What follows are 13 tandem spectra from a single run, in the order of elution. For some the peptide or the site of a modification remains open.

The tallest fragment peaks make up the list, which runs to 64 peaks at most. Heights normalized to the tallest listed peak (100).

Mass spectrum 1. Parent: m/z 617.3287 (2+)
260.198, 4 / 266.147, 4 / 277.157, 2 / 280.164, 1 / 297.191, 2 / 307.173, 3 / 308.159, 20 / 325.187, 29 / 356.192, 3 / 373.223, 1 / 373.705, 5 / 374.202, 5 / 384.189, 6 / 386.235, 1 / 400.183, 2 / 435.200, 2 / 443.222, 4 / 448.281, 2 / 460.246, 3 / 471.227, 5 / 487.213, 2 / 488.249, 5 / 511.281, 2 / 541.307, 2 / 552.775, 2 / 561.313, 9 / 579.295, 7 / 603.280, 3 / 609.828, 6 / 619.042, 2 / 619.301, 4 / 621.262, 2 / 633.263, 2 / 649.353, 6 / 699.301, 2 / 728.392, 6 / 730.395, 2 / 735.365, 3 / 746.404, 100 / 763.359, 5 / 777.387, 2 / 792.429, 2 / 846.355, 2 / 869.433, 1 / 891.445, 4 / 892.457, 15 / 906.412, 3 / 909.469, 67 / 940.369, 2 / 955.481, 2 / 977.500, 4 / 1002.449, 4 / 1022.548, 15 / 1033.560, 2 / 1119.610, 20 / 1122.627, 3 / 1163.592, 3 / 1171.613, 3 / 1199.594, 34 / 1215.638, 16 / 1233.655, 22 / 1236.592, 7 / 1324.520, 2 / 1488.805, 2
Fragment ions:
- 260.20: y2
- 448.28: y4
- 649.35: y6
- 746.40: y7
- 373.71: y7++
- 909.47: y8
- 1022.55: y9
- 1119.61: y10
- 325.19: b3
- 488.25: b4
- 728.39: y7-H2O
- 891.45: y8-H2O
- 892.46: y8-NH3
- 307.17: b3-H2O
- 308.16: b3-NH3
- 471.23: b4-NH3
- 297.19: a3
- 1233.66: parent
- 277.16: int IY
- 400.18: int PSNT
- 487.21: int PSNTS
Best match: NPIYPSNTSLK
Conf.: confident
Molecular formula: C55H88N14O18 | Mass error: +2.2 ppm | Explained intensity: 66% | Backbone bonds with an ion: 7 of 10 | Residues the ladder does not order: S6-N7, T8-S9, L10-K11

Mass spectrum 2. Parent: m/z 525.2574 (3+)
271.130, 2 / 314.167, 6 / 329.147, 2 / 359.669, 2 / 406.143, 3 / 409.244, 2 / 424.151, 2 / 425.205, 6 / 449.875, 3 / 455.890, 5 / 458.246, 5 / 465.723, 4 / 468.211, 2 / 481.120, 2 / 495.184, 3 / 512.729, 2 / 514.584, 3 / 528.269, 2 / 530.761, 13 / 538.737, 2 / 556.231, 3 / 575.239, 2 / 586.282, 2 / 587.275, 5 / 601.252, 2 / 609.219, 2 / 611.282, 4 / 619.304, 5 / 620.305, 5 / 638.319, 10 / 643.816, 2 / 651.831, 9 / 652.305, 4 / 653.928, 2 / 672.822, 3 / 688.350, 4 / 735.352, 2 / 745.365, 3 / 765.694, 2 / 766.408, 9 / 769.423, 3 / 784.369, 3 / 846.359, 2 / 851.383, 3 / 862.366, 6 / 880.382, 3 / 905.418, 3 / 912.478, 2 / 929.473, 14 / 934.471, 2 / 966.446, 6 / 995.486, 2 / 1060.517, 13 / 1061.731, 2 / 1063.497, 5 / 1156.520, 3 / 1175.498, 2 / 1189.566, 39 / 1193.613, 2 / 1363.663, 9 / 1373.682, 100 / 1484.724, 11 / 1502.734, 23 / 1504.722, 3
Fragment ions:
- 409.24: y3
- 638.32: y5
- 766.41: y6
- 929.47: y7
- 1060.52: y8
- 530.76: y8++
- 1189.57: y9
- 651.83: y10++
- 1373.68: y11
- 1502.73: y12
- 620.31: y5-H2O
- 586.28: y9-H2O++
- 1484.72: y12-H2O
- 329.15: int DNV
Best match: AEALEMYKDNVYK
Conf.: confident
Molecular formula: C70H108N16O23S | Mass error: +0.6 ppm | Explained intensity: 61% | Backbone bonds with an ion: 9 of 12 | Residues the ladder does not order: D9-N10, V11-K13

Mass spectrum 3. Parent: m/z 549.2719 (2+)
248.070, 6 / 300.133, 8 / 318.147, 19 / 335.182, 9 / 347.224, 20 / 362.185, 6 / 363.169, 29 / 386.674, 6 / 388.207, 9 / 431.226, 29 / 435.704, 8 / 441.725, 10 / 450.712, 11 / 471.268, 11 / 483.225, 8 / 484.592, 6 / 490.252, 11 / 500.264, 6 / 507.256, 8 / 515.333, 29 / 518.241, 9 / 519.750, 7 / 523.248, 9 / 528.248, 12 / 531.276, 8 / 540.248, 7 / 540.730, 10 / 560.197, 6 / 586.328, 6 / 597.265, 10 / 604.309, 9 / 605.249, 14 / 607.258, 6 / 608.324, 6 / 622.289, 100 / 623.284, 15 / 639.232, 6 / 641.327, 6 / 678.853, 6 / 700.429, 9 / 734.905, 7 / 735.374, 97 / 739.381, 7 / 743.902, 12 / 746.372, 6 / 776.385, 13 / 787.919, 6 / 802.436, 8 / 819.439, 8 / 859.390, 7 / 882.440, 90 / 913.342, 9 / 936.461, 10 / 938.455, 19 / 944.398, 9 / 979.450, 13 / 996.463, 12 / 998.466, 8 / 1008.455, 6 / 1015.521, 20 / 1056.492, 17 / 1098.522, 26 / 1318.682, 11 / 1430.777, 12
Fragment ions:
- 347.22: y3
- 507.26: y4
- 622.29: y5
- 735.37: y6
- 882.44: y7
- 441.73: y7++
- 996.46: y8
- 363.17: b3
- 605.25: y5-NH3
- 979.45: y8-NH3
- 248.07: int C(+57.02)S
Best match: TNFIDC(+57.02)SLK
Conf.: likely
Lower-ranked matches: TNFIDC(+57.02)SIK (unlikely)
The I/L forms fit the peaks equally well.

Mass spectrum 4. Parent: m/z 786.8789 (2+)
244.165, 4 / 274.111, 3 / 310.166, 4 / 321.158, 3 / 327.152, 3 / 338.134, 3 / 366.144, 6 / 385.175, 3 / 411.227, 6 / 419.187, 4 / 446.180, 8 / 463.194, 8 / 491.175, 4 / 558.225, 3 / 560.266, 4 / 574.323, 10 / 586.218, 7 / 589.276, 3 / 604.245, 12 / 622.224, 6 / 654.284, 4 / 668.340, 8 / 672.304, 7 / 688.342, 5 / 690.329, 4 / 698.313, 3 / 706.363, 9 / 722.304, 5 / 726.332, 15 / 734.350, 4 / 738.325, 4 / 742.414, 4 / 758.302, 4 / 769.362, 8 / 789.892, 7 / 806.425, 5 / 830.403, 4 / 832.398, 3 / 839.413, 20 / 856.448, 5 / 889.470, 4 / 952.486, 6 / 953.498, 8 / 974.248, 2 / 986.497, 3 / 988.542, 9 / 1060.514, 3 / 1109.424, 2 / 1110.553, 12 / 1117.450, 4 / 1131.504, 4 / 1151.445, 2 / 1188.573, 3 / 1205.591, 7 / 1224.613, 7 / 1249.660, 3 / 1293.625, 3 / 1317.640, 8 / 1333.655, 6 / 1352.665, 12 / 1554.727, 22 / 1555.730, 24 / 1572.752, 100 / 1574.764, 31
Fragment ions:
- 411.23: y3
- 726.33: y6
- 839.41: y7
- 952.49: y8
- 1110.55: y10
- 1224.61: y11
- 1352.67: y12
- 463.19: b4
- 734.35: b7
- 604.25: b6-NH3
- 830.40: b8-NH3
- 321.16: a3
- 1572.75: parent
Best match: YGQNGTLLEDATYK
Conf.: confident
Molecular formula: C69H105N17O25 | Mass error: -2.2 ppm | Explained intensity: 40% | Backbone bonds with an ion: 7 of 13 | Residues the ladder does not order: Y1-G2, G5-T6, E9-A11, T12-K14

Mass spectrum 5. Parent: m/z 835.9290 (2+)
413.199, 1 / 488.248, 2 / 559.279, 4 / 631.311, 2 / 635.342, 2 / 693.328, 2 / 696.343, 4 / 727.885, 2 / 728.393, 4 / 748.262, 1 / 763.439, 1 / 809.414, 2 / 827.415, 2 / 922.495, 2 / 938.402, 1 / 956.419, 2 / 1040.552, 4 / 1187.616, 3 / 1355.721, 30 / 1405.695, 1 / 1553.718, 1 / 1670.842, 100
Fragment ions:
- 488.25: y4
- 559.28: y5
- 696.34: y6
- 809.41: y7
- 922.50: y8
- 827.42: parent-NH3++
- 1670.84: parent
Best match: GYLTNEAILHAPESR
Conf.: probable
Molecular formula: C73H115N21O24 | Mass error: +0.6 ppm | Explained intensity: 67% | Backbone bonds with an ion: 5 of 14 | Residues the ladder does not order: G1-A7, P12-R15

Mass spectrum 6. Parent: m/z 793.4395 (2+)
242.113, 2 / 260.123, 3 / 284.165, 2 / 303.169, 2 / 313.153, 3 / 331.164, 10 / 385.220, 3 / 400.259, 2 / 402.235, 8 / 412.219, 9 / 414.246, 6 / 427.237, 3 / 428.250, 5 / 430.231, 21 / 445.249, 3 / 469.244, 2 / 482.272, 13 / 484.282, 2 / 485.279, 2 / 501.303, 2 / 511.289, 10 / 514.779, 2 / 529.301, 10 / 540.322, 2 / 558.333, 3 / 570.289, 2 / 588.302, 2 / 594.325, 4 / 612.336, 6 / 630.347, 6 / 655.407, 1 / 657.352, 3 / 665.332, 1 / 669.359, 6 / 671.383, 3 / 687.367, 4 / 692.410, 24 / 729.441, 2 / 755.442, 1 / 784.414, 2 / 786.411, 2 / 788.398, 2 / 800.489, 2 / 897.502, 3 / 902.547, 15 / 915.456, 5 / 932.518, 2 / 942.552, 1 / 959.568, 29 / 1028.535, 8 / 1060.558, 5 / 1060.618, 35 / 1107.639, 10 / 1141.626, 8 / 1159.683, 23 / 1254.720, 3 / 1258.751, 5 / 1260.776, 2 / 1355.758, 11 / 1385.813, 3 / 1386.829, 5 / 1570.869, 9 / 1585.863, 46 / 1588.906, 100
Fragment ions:
- 414.25: y4
- 671.38: y6
- 786.41: y7
- 915.46: y8
- 1028.54: y9
- 514.78: y9++
- 1141.63: y10
- 1254.72: y11
- 1355.76: y12
- 445.25: b4
- 558.33: b5
- 427.24: b4-H2O
- 540.32: b5-H2O
- 1585.86: parent
Best match: MVTLIIEDEKPAAR
Conf.: probable
Molecular formula: C69H120N18O22S | Mass error: +6.3 ppm | Explained intensity: 20% | Backbone bonds with an ion: 8 of 13 | Residues the ladder does not order: M1-V2, E9-K10, P11-R14

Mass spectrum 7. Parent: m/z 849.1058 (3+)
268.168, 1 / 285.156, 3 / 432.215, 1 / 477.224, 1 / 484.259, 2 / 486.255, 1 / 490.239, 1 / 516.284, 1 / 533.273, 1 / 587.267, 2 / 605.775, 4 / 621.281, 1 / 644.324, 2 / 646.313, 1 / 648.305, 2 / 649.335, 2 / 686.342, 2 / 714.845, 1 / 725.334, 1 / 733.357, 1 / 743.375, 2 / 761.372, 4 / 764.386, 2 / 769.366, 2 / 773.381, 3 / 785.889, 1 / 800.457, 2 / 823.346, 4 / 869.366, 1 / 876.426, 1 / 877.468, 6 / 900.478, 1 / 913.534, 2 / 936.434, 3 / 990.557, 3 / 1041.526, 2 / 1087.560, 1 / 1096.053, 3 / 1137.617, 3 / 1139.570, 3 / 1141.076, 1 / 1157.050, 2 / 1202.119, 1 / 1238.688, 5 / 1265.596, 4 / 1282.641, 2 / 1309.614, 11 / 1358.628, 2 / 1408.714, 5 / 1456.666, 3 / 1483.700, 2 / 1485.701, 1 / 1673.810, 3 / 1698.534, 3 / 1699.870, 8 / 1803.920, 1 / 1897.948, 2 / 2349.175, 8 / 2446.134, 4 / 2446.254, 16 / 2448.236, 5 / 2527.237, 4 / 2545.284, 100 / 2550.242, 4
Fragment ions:
- 764.39: y7
- 877.47: y8
- 990.56: y9
- 1137.62: y10
- 1096.05: y19++
- 1139.57: y20++
- 2349.18: y21
- 2446.25: y22
- 268.17: b3
- 1309.61: b12
- 1087.56: y19-NH3++
- 484.26: b5-H2O
- 646.31: b12-H2O++
- 769.37: b14-H2O++
- 486.26: int LDKE
- 516.28: int PASFL
Best match: VPASFLQEHDNAVFILDKEASSK
Conf.: probable
Molecular formula: C114H177N29O37 | Mass error: +3.8 ppm | Explained intensity: 24% | Backbone bonds with an ion: 9 of 22 | Residues the ladder does not order: F5-A12, D17-K23
Likely interfering peptide: NVAFTDILSDGSSENK (2+), giving b3 285.16, b5 533.27, b6 648.31, y8 823.35, y9 936.43, y12 1265.60, y14 1483.70

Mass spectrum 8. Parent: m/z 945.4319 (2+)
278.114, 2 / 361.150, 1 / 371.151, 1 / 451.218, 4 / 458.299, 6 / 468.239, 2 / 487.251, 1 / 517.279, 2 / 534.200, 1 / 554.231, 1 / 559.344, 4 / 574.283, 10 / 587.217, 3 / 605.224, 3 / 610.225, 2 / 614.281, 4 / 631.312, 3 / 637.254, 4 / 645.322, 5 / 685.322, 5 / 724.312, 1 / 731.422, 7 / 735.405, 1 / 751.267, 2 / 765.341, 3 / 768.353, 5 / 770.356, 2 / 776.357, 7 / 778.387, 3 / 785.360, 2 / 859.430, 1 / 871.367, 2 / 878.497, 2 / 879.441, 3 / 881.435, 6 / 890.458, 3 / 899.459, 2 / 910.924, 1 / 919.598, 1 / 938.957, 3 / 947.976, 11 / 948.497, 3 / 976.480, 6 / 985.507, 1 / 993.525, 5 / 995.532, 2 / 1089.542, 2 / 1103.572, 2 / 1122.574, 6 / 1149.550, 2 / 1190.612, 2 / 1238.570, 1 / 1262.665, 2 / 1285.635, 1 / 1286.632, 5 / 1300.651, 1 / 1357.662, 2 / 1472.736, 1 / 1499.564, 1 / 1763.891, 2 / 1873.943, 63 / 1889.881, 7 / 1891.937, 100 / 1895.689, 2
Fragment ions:
- 458.30: y4
- 559.34: y5
- 731.42: y7
- 878.50: y8
- 993.53: y9
- 1122.57: y10
- 1285.64: y11
- 605.22: b6
- 587.22: b6-H2O
Best match: ESAMDAYEDFTATPLTK
Conf.: probable
Molecular formula: C82H124N18O31S | Mass error: +4.9 ppm | Explained intensity: 10% | Backbone bonds with an ion: 7 of 16 | Residues the ladder does not order: E1-A6, T11-A12, P14-K17

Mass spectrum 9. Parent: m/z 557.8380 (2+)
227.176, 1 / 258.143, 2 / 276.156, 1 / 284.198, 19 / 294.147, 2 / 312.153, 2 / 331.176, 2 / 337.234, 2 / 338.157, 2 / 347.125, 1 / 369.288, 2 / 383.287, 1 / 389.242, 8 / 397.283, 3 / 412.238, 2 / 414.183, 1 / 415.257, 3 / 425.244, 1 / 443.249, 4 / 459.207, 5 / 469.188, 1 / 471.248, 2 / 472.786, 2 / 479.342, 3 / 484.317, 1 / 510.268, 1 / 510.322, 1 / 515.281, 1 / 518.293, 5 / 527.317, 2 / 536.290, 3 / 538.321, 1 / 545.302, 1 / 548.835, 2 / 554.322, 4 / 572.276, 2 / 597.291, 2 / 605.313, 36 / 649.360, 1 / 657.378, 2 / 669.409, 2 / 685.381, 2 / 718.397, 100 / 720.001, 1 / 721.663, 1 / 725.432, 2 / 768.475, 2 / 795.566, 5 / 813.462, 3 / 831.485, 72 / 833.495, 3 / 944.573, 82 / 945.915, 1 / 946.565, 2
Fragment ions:
- 276.16: y2
- 389.24: y3
- 605.31: y5
- 718.40: y6
- 831.49: y7
- 944.57: y8
- 472.79: y8++
- 284.20: b3
- 397.28: b4
- 258.14: y2-H2O
- 813.46: y7-H2O
- 369.29: a4
- 548.84: parent-H2O++
- 227.18: int LI
- 443.25: int IISE
- 459.21: int SELE
Best match: AVLIISELEK
Conf.: confident
Molecular formula: C51H91N11O16 | Mass error: -2.8 ppm | Explained intensity: 82% | Backbone bonds with an ion: 6 of 9 | Residues the ladder does not order: A1-V2, S6-E7, E9-K10

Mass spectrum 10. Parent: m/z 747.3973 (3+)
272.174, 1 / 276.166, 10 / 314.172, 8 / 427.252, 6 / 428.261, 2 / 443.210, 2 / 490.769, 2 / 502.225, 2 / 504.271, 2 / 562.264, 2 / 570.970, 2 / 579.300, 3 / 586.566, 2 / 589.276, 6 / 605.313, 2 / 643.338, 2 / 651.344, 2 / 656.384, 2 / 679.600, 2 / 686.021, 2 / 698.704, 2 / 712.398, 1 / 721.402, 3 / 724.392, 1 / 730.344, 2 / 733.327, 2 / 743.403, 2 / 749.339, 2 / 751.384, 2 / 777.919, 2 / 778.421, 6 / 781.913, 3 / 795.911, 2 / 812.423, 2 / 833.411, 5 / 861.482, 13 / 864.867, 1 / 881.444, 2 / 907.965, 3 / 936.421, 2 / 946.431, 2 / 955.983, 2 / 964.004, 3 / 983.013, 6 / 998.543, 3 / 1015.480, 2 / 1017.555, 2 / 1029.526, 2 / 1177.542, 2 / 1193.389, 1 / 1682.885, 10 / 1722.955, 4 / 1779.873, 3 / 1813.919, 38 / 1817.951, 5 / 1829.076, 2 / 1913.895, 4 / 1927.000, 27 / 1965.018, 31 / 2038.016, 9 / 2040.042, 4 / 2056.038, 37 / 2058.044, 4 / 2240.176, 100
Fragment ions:
- 276.17: y2
- 504.27: y4
- 651.34: y5
- 861.48: y7
- 998.54: y8
- 777.92: y13++
- 1682.89: y14
- 1813.92: y15
- 1927.00: y16
- 964.00: y16++
- 2056.04: y17
- 686.02: y17+++
- 314.17: b3
- 427.25: b4
- 1965.02: b17
- 983.01: b17++
- 490.77: y8-H2O++
- 2038.02: y17-H2O
- 2240.18: parent
Best match: ALEIMQDEIAKHPLFIDTR
Conf.: confident
Molecular formula: C100H162N26O30S | Mass error: +1.3 ppm | Explained intensity: 74% | Backbone bonds with an ion: 10 of 18 | Residues the ladder does not order: A1-L2, D7-K11, P13-L14, I16-D17, T18-R19

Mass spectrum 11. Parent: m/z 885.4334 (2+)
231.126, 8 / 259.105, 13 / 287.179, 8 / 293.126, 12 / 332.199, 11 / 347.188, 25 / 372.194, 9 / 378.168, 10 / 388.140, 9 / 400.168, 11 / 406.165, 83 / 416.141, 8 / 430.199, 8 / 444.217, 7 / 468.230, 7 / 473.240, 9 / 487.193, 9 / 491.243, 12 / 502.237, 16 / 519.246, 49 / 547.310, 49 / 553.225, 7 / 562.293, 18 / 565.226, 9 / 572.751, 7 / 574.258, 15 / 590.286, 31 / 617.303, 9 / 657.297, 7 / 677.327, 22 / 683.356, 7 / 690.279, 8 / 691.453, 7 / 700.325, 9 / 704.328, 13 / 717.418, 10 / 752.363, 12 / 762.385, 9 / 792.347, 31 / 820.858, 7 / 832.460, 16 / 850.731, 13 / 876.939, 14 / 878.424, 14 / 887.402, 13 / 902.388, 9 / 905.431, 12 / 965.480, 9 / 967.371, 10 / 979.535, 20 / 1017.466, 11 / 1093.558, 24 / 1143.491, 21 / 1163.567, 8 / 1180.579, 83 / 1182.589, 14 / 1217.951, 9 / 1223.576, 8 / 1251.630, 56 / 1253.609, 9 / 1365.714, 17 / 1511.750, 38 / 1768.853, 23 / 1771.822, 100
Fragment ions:
- 347.19: y3
- 547.31: y5
- 717.42: y7
- 1093.56: y10
- 1180.58: y11
- 1251.63: y12
- 1511.75: y14
- 406.17: b3
- 519.25: b4
- 590.29: b5
- 677.33: b6
- 792.35: b7
- 1223.58: b11
- 1163.57: y11-NH3
- 617.30: y12-H2O++
- 378.17: a3
- 562.29: a5
- 876.94: parent-NH3++
- 332.20: int FLA
Best match: EEFLASDFNGITVAEK
Conf.: confident
Molecular formula: C79H120N18O28 | Mass error: +0.2 ppm | Explained intensity: 50% | Backbone bonds with an ion: 9 of 15 | Residues the ladder does not order: F8-N9, G10-I11, T12-V13, A14-K16

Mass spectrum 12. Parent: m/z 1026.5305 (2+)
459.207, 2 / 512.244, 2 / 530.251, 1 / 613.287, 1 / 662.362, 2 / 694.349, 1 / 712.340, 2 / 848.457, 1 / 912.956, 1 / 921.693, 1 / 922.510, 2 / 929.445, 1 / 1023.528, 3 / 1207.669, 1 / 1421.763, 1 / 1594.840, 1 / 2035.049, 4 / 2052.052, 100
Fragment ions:
- 922.51: y8
- 1023.53: y9
- 1207.67: y11
- 1421.76: y13
- 459.21: b4
- 530.25: b5
- 512.24: b5-H2O
- 613.29: b6-H2O
- 712.34: b7-H2O
- 2052.05: parent
Best match: DLETATVDAITLFGDKNTK
Conf.: probable
Molecular formula: C89H146N22O33 | Mass error: +2.0 ppm | Explained intensity: 90% | Backbone bonds with an ion: 6 of 18 | Residues the ladder does not order: D1-T4, V7-D8, A9-I10, L12-K19

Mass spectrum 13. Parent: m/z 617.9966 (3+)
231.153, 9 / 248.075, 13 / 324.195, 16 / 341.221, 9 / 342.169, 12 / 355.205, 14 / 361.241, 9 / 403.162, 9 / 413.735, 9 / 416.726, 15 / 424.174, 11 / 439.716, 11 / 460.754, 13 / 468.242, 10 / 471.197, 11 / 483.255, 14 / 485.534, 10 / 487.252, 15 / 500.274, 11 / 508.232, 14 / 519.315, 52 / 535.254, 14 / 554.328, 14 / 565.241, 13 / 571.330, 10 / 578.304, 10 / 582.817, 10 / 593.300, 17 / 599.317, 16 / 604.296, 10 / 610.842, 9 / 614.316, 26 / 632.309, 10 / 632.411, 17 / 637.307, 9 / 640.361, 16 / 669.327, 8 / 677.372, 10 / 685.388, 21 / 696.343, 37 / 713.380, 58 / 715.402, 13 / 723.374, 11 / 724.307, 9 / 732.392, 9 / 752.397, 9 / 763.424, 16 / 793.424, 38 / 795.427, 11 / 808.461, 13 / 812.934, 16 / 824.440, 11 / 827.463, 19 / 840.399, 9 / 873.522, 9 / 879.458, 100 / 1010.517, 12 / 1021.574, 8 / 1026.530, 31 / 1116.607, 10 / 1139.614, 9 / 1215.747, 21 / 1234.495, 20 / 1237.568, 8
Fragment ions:
- 361.24: y3
- 519.32: y5
- 879.46: y8
- 1026.53: y9
- 1139.61: y10
- 812.93: y15++
- 341.22: b3
- 614.32: b6
- 713.38: b7
- 610.84: y11-H2O++
- 324.20: b3-NH3
- 808.46: b8-H2O
- 685.39: a7
Best match: NLITGDVLFSC(+57.02)LGTTLK
Conf.: confident
Molecular formula: C82H138N20O26S | Mass error: -7.1 ppm | Explained intensity: 36% | Backbone bonds with an ion: 8 of 16 | Residues the ladder does not order: N1-L2, T4-D6, S10-L12, G13-T14, T15-K17

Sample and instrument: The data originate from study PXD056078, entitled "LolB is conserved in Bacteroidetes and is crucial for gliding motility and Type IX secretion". The sample under study is from Flavobacterium johnsoniae. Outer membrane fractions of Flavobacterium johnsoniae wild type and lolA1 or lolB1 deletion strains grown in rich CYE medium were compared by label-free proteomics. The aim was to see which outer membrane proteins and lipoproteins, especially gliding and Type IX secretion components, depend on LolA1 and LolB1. The peptides result from digestion with trypsin. MS instrument: timsTOF Pro.